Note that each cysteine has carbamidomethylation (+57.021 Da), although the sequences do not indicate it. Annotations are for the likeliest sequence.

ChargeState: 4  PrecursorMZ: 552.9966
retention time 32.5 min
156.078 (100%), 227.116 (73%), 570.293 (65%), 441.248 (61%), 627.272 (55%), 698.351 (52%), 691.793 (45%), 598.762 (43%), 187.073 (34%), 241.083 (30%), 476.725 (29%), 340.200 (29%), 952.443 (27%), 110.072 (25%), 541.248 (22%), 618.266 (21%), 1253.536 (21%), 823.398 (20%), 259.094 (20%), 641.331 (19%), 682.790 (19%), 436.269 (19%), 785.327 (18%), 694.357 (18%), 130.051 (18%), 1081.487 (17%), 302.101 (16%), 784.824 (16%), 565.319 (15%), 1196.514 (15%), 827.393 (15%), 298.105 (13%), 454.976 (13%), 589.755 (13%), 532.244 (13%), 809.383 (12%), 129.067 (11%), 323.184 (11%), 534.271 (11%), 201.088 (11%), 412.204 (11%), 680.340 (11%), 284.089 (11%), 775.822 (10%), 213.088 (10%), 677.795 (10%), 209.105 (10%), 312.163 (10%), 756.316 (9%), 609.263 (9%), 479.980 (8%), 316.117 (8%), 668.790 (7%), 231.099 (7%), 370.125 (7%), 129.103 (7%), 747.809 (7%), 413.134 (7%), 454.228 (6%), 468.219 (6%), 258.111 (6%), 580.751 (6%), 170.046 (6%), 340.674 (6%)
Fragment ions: imm(H) at 110.072, int(GA) at 129.067, y1 at 156.078, int(GE) at 187.073, int(AE) at 201.088, y2-H2O at 209.105, int(ET-H2O) at 213.088, y2 at 227.116, int(ET) at 231.099, int(EE-H2O) at 241.083, int(EGA) at 258.111, int(EE) at 259.094, int(EDG-H2O) at 284.089, int(GEE-H2O) at 298.105, int(EDG) at 302.101, y6-H2O(2+) at 312.163, int(GEE) at 316.117, b3 at 323.184, y3 at 340.200, y7-H2O(2+) at 340.674, b7(2+) at 412.204, b4 at 436.269, y4 at 441.248, b8(2+) at 476.725, b9-H2O(2+) at 532.244, b9(2+) at 541.248, y5 at 570.293, b10-H2O(2+) at 589.755, b10(2+) at 598.762, b11-H2O(2+) at 618.266, b11(2+) at 627.272, y6 at 641.331, y7-H2O at 680.340, b12-H2O(2+) at 682.790, b12(2+) at 691.793, b6 at 694.357, y7 at 698.351, b13-NH3(2+) at 747.809, b13(2+) at 756.316, b14-H2O(2+) at 775.822, b14(2+) at 784.824, b14(2+) M+1 at 785.327, y8-H2O at 809.383, b7 at 823.398, y8 at 827.393, b8 at 952.443, b9 at 1081.487, b10 at 1196.514, b11 at 1253.536
Plausible peptides: {"KGHLEEEEEDGEEGAETLAH": 0.99}
Theoretical neutral mass: 2207.9455 Da | Error: +5.3 ppm | Share of listed intensity explained: 89% | Backbone bonds with an ion: 16 of 19 | Taxon: Homo sapiens

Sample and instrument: The sample was prepared from Homo sapiens. Ions fragmented via HCD.